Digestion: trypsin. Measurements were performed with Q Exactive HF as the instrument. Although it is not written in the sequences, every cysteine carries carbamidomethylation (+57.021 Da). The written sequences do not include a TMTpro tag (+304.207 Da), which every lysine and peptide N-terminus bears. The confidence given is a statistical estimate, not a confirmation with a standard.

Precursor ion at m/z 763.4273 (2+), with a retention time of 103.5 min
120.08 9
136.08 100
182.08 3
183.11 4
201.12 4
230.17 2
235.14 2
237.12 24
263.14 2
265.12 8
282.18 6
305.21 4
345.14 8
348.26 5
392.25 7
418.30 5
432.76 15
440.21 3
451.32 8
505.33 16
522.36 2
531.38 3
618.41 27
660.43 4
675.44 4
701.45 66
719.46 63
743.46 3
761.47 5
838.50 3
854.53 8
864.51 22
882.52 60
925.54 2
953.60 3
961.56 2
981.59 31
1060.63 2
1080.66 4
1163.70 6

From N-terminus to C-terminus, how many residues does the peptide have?
10 residues long.

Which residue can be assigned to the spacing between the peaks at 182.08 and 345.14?
Delta = 163.06; match: tyrosine (Y) (residue mass 163.06).

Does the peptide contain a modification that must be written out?
None.

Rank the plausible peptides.
SIITYVVTYY [0.99]

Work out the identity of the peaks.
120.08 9 none
136.08 100 immonium Y
182.08 3 y1
183.11 4 int. VT-H2O
201.12 4 int. VT
230.17 2 none
235.14 2 int. YV-CO
237.12 24 int. TY-CO
263.14 2 int. YV
265.12 8 int. TY
282.18 6 none
305.21 4 tag ion
345.14 8 y2
348.26 5 none
392.25 7 b1
418.30 5 none
432.76 15 none
440.21 3 none
451.32 8 none
505.33 16 b2
522.36 2 none
531.38 3 none
618.41 27 b3
660.43 4 none
675.44 4 none
701.45 66 b4-H2O
719.46 63 b4
743.46 3 none
761.47 5 none
838.50 3 none
854.53 8 a5
864.51 22 b5-H2O
882.52 60 b5
925.54 2 none
953.60 3 a6
961.56 2 none
981.59 31 b6
1060.63 2 none
1080.66 4 b7
1163.70 6 b8-H2O